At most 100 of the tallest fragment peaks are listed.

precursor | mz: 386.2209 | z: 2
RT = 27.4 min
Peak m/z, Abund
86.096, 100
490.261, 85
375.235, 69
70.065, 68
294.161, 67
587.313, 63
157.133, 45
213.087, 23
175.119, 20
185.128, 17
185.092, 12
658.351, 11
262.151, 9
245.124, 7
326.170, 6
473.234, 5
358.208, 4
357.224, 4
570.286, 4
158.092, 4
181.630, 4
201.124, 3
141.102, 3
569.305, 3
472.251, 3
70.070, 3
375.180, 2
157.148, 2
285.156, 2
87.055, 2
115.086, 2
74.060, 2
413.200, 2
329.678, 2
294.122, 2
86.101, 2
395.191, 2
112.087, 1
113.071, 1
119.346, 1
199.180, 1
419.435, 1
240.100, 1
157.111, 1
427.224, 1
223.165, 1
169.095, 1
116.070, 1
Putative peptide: IAPDLSR, probability 99%
Mods: none | Chemical formula: C33H58N10O11 | Mass error: -1.8 ppm | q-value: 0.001 | Stretches of unproven order: none
Assignments: immonium P at 70.065, immonium L/I at 86.096, immonium R-17 at 112.087, a2 at 157.133, y1-17 at 158.092, y1 at 175.119, internal PD-28 at 185.092, b2 at 185.128, internal LS at 201.124, internal PD at 213.087, y2-17 at 245.124, y2 at 262.151, y5-18(2+) at 285.156, y5(2+) at 294.161, internal PDL at 326.170, y6(2+) at 329.678, y3-18 at 357.224, y3-17 at 358.208, y3 at 375.235, internal PDLS at 413.200, y4-18 at 472.251, y4-17 at 473.234, y4 at 490.261, y5-18 at 569.305, y5-17 at 570.286, y5 at 587.313, y6 at 658.351

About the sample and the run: The sample derives from Arabidopsis thaliana. Sample conditions: genotype: DCS2 overexpression (YFP tag); treatment: immunoprecipitation bait DCS2 (YFP tag). Protease used: trypsin. The measurements used Orbitrap Fusion as the mass spectrometer and HCD for fragmentation.